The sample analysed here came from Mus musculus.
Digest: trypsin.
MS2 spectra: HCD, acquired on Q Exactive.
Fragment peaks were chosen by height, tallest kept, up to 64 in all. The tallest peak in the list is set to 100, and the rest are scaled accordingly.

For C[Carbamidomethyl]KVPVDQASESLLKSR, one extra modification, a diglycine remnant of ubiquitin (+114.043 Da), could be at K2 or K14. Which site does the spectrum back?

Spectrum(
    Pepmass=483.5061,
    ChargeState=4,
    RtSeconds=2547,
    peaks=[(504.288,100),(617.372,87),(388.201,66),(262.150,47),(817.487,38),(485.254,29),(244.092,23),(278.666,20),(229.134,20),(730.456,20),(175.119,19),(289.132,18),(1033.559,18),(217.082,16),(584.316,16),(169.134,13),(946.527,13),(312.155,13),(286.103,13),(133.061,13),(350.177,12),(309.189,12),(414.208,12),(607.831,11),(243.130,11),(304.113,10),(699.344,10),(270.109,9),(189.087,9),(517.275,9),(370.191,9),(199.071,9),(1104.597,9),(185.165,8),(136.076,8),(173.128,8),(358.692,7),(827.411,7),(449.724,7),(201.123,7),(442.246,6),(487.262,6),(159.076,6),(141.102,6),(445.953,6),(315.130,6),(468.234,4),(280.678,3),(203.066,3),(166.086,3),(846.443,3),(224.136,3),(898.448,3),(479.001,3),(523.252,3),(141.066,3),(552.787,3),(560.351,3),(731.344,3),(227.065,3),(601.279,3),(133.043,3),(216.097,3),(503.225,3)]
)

The ions b3 at 388.201, y3 at 504.288 and y4 at 617.372 fit K14 and not K2. Modified at K14: C[Carbamidomethyl]KVPVDQASESLLK[GG]SR.

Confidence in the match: 0.99
Fragment assignments:
- 133.043: a1
- 141.066: internal AS-H2O
- 159.076: internal AS
- 173.128: internal SL-CO
- 175.119: y1
- 189.087: internal SE-CO
- 199.071: internal SE-H2O
- 201.123: internal SL
- 216.097: internal DQ-CO
- 217.082: internal SE
- 243.130: b4²⁺
- 244.092: internal DQ
- 262.150: y2
- 286.103: internal SES-H2O
- 289.132: b2
- 304.113: internal SES
- 309.189: y4²⁺
- 312.155: internal PVD
- 315.130: internal DQA
- 350.177: b6²⁺
- 370.191: b3-H2O
- 388.201: b3
- 414.208: b7²⁺
- 449.724: b8²⁺
- 479.001: p-H2O⁴⁺
- 485.254: b4
- 487.262: y3-NH3
- 504.288: y3
- 584.316: b5
- 601.279: b11²⁺
- 607.831: y10-H2O²⁺
- 617.372: y4
- 699.344: b6
- 730.456: y5
- 817.487: y6
- 827.411: b7
- 898.448: b8
- 946.527: y7
- 1033.559: y8
- 1104.597: y9